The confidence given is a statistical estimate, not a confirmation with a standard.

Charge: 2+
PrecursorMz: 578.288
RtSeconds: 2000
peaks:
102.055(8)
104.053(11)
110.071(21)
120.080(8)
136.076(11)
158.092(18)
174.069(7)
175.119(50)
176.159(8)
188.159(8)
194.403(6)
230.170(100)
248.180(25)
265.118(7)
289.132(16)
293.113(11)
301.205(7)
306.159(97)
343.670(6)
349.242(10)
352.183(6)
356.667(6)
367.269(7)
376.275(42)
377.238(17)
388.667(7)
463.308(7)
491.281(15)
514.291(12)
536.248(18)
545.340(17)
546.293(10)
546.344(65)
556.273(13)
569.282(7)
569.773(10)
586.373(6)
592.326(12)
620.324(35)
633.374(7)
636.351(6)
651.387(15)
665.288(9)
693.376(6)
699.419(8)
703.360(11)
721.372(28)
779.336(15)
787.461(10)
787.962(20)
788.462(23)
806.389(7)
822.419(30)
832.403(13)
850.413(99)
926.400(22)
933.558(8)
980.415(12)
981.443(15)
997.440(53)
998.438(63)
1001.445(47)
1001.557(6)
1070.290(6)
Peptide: (+229.16)-FNETEMR (confidence 0.99)
Theoretical neutral mass: 1154.5593 Da | Bonds covered: 6 of 6 | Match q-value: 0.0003 | Measured neutral mass: 1154.561 Da
Peak annotations:
cleaved tag	230.17
b5+	850.41
y2+	306.16
y1+	175.12
b3+	620.32
a5+	822.42
b4+	721.37
y4+	536.25
y1-NH3+	158.09
b1+	377.24
y2-NH3+	289.13
b2+	491.28
y6+	779.34
b5-H2O+	832.40
a3+	592.33
b4-H2O+	703.36
Imm-M	104.05
a1+	349.24
p-NH3++	569.77
y5+	665.29
Imm-E	102.06
Imm-F	120.08
p-H2O++	569.28
a4+	693.38

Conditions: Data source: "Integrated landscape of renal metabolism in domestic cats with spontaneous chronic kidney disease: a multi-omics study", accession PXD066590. The origin of the sample is Felis catus. Proteolysis was carried out with trypsin. Acquisition instrument: Orbitrap Fusion Lumos.